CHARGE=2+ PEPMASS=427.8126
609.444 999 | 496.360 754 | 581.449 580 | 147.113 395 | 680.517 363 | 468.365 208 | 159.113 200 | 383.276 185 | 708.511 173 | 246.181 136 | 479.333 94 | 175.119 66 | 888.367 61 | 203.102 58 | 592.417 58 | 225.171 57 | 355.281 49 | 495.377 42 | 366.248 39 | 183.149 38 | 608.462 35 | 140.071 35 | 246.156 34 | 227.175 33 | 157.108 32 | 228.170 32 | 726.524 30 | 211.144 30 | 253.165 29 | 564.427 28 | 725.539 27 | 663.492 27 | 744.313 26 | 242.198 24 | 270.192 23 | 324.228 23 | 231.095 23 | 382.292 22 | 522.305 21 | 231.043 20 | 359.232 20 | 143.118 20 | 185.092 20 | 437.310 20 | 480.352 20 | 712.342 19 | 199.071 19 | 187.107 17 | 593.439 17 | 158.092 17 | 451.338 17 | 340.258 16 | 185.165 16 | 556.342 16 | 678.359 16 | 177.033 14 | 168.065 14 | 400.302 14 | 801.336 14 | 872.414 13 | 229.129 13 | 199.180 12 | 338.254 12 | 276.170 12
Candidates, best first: {"RIILLVK": "98%"}
Modifications: none; Formula: C41H79N11O8; Matched intensity: 76%; Bond coverage: 5 of 6; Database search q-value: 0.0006; Residues the ladder does not order: R1-I2
Annotated peaks: 147.113 y1; 199.180 int II-CO; 227.175 int II; 228.170 y2-H2O; 242.198 a2; 246.181 y2; 253.165 b2-NH3; 270.192 b2; 340.258 int IIL; 355.281 a3; 366.248 b3-NH3; 383.276 b3; 468.365 a4; 479.333 b4-NH3; 496.360 b4; 581.449 a5; 592.417 b5-NH3; 609.444 b5; 680.517 a6; 708.511 b6

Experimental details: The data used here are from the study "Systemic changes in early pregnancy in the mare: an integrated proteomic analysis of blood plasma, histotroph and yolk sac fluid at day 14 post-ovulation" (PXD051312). Species: Equus caballus. Digestion protease: trypsin. Fragmentation was carried out by HCD.